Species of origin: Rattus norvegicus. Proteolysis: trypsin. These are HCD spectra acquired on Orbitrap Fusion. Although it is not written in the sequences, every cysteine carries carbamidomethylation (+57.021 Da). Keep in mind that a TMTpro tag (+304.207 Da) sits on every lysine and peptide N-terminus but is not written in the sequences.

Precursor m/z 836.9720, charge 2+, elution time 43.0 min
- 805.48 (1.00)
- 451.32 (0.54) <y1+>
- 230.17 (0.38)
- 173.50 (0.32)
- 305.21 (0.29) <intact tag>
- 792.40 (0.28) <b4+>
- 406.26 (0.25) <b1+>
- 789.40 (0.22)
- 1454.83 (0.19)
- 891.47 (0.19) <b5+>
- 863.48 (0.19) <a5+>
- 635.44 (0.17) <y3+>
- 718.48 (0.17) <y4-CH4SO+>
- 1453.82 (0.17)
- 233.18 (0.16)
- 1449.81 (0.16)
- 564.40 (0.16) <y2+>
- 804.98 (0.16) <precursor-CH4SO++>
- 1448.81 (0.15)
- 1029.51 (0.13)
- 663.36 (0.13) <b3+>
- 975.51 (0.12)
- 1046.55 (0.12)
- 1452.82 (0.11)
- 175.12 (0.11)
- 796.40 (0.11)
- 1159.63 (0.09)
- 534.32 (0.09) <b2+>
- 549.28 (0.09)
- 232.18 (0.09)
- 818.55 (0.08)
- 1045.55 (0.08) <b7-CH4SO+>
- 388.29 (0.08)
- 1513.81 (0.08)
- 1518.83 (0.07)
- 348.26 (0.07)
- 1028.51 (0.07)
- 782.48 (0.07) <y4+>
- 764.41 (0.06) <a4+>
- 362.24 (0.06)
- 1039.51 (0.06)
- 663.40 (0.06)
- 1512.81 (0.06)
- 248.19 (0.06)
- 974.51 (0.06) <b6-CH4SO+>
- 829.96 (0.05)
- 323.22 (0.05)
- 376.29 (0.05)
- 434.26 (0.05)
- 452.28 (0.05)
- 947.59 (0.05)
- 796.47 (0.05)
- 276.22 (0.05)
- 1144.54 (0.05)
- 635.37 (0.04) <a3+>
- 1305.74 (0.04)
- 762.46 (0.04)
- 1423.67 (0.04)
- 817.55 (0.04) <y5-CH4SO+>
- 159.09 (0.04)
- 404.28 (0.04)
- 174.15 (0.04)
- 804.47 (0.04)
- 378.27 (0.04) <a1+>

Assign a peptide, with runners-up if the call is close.
TQEEVM[Oxidation]ALK (confidence 99%)

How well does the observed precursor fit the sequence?
The calculated value is m/z 836.9754, and the resulting error is -4.1 ppm.

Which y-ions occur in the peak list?
y1, y2, y3 and y4.

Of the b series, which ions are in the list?
b1, b2, b3, b4 and b5.

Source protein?
ERC protein 2 (Erc2, Q8K3M6), residues 883 to 891.